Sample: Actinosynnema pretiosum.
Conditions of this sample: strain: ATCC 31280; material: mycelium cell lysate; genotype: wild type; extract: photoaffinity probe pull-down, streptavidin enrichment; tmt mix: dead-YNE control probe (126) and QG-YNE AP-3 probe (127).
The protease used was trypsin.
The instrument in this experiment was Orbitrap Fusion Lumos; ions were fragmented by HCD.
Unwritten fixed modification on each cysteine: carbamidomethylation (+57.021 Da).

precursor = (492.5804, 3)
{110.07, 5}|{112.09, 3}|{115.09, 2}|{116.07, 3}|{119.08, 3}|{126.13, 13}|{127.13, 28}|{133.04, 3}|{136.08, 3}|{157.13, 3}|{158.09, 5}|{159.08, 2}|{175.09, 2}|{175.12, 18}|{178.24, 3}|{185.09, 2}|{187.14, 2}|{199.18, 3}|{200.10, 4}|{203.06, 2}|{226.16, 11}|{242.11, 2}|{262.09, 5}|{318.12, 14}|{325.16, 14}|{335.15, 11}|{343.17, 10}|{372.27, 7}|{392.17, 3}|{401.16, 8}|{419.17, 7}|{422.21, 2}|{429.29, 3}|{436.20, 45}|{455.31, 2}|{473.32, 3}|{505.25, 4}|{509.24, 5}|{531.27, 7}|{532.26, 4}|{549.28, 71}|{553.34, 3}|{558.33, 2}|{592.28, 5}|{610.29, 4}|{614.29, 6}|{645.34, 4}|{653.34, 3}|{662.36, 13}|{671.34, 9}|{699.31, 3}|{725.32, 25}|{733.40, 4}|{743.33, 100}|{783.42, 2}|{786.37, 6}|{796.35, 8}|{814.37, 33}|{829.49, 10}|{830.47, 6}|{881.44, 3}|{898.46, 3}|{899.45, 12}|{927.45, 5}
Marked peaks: 112.09 [imm R-NH3], 133.04 [imm C(cam)], 158.09 [y1-NH3], 159.08 [a2], 175.12 [y1], 185.09 [int. PS], 262.09 [int. TC], 318.12 [y2-NH3], 325.16 [b3-H2O], 335.15 [y2], 343.17 [b3], 401.16 [int. PSTD], 419.17 [y3-NH3], 422.21 [b4-H2O], 436.20 [y3], 509.24 [b5-H2O], 531.27 [y4-H2O], 532.26 [y4-NH3], 549.28 [y4], 610.29 [b6-H2O], 645.34 [y11 2+], 662.36 [y5], 725.32 [b7-H2O], 733.40 [y6], 743.33 [b7], 786.37 [a8], 796.35 [b8-H2O], 814.37 [b8], 899.45 [a9], 927.45 [b9]
Candidate peptides:
* EGRPSTDAILTCR (0.99)
PTMs: only the fixed ones; Formula: C59H102N20O22S; Calculated mass: 1474.7198 Da; Precursor error: -0.3 ppm; Bonds covered: 8 of 12; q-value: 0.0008; Protein: Polyribonucleotide nucleotidyltransferase (pnp, A0AA45R2Y9); Measured neutral mass: 1474.719 Da; Residues the ladder does not order: E1-G2, P4-D7